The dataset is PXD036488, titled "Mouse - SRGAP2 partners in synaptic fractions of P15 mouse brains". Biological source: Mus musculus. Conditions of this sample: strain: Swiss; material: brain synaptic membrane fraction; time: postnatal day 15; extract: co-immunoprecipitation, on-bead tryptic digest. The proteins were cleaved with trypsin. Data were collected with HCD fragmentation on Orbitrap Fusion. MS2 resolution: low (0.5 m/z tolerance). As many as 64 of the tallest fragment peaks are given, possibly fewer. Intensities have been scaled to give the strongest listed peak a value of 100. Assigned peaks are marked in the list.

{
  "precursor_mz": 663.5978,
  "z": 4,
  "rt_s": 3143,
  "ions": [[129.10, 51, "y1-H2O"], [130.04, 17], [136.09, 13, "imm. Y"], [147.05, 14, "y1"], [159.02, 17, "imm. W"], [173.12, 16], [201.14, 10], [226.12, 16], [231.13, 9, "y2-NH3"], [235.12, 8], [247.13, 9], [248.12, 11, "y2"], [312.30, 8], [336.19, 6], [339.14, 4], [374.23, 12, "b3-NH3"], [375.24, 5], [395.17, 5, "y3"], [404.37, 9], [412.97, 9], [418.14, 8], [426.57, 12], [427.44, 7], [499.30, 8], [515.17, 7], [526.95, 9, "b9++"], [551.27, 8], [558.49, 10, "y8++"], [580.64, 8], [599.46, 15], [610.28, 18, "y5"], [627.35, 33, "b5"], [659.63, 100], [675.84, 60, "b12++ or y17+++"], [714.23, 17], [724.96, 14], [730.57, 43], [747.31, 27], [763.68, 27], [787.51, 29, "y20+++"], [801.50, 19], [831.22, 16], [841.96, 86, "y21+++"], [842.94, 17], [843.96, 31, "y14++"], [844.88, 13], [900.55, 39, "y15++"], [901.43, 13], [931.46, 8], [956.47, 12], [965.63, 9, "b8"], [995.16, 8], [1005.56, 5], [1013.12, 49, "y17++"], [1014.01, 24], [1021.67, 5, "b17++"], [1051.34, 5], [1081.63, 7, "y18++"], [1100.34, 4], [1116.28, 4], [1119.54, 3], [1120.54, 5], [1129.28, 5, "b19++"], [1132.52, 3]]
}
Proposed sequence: KYVVHPQISALNADRWYQSFTK [almost certain, 99%]
PTMs: none
Theoretical neutral mass: 2650.3656 Da
Species: Mus musculus